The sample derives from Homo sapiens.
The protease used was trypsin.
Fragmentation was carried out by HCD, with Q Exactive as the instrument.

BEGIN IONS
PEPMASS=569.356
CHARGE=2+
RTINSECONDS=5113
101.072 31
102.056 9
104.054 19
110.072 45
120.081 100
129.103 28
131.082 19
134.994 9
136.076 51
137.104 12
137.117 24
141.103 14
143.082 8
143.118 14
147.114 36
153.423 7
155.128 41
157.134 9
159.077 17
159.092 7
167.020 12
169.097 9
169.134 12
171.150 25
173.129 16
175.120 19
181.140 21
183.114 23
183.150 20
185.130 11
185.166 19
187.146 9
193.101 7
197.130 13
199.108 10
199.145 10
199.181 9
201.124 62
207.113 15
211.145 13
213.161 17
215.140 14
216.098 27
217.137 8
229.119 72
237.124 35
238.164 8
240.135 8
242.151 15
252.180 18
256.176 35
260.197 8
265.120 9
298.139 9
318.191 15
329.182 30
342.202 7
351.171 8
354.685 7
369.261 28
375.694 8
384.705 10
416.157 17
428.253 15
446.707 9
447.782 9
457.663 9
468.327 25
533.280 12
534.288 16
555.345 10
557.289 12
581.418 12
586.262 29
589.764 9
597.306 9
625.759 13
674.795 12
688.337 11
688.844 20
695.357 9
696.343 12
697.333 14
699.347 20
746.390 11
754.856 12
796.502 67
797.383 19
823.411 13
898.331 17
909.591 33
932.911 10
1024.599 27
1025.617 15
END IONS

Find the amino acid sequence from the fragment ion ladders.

From precursor m/z 569.356 and charge 2+, the neutral mass comes to 1136.697 Da.

For the y series, read from the C-terminus and start from water plus a proton (19.018):
y1 155.128: +136.110 = K(+8.01)
y2 256.176: +101.048 = T
y3 369.261: +113.085 = L/I
y4 468.327: +99.066 = V
y5 581.418: +113.091 = L/I
y7 796.502: +215.084 = a gap (could be N + T, or Q + S, in either order)
y8 909.591: +113.089 = L/I
y9 1024.599: +115.008 = D
Gap from the last y ion to MH+: 113.11 = L/I

b series, read from the N-terminus, beginning at a proton (1.007):
b2 229.119: +228.112 = a gap (could be D + L/I, or E + V, or M + P, in either order)
b3 342.202: +113.083 = L/I
b5 557.289: +215.087 = a gap (could be N + T, or Q + S, in either order)

Combined: LDL{215.087}LVLTK(+8). These steps give only the mass of each gap. L = Leu or Ile.

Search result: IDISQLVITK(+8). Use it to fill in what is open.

215.087: SQ, 215.091 by calculation
Total: 1136.690 Da calculated, 1136.697 Da from the precursor.

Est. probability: 0.99
Marked peaks: y1 (155.13), y2 (256.18), y3 (369.26), y4 (468.33), y5 (581.42), y7 (796.50), y8 (909.59), y9 (1024.60), b2 (229.12), b3 (342.20), b5 (557.29), y1-H2O (137.12), y2-H2O (238.16), a2 (201.12), int(ISQ) (329.18), int(SQLV) (428.25), immonium Q (101.07)